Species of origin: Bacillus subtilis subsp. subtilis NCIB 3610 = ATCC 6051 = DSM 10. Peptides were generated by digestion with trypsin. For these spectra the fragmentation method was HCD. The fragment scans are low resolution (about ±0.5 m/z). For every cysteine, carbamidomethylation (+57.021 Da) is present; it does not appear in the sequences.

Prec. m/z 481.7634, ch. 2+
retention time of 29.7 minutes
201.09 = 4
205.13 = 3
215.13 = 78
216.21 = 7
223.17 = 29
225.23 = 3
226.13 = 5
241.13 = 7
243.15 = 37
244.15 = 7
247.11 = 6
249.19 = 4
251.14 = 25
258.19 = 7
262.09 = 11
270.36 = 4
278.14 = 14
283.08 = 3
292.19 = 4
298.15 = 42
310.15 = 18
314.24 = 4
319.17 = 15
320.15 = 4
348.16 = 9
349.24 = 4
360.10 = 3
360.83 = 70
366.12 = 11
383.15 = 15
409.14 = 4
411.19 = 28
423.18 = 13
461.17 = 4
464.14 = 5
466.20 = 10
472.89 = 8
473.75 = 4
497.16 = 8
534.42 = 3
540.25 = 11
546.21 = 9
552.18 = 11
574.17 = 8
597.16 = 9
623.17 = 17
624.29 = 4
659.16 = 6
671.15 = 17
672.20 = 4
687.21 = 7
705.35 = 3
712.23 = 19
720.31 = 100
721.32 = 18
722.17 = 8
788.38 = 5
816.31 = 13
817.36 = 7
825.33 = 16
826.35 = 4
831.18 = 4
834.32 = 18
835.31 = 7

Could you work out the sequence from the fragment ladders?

The precursor, m/z 481.7634 with charge state 2+, has neutral mass 961.512 Da.

y series, C-terminal residue first, counted from water plus a proton (19.018):
y2 310.15: +291.13 = a gap, perhaps C(+57.02) + M, or K/Q + Y
y3 423.18: +113.03 = L/I
y4 552.18: +129.00 = E
y5 623.17: +70.99 = A
y6 720.31: +97.14 = P
Beyond the last y ion, up to the whole peptide (MH+): 242.21 = a gap, perhaps E + L/I, or K/Q + N

Here is the b series, read from the N-terminus and starting from a proton (1.007):
b2 243.15: +242.14 = a gap, perhaps E + L/I, or K/Q + N
b4 411.19: +168.04 = a gap, perhaps A + P
b5 540.25: +129.06 = E
b7 816.31: +276.06 = a gap, perhaps E + F, or E + M(+15.99), or L/I + Y
The whole peptide (MH+ - H2O) lies 128.20 above the last b ion, matching K/Q

From b 816.31, y 310.15 and the neutral mass: 162.93 = Y

Together the steps give [242.14 Da]PAELY(K/Q), with each open stretch written as its mass. Leu and Ile weigh the same, so both are written L.

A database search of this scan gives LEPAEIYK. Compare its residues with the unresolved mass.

LE weighs 242.127, for the gap of 242.14.
The whole peptide comes to 961.512 Da, against 961.512 measured.

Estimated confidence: firm, 99%
Explained peaks:
y2 310.15
y3 423.18
y4 552.18
y5 623.17
y6 720.31
y6(2+) 360.83
b2 243.15
b4 411.19
b5 540.25
b7 816.31
a2 215.13
a7 788.38
y5+i 624.29
y6+i 721.32
b7+i 817.36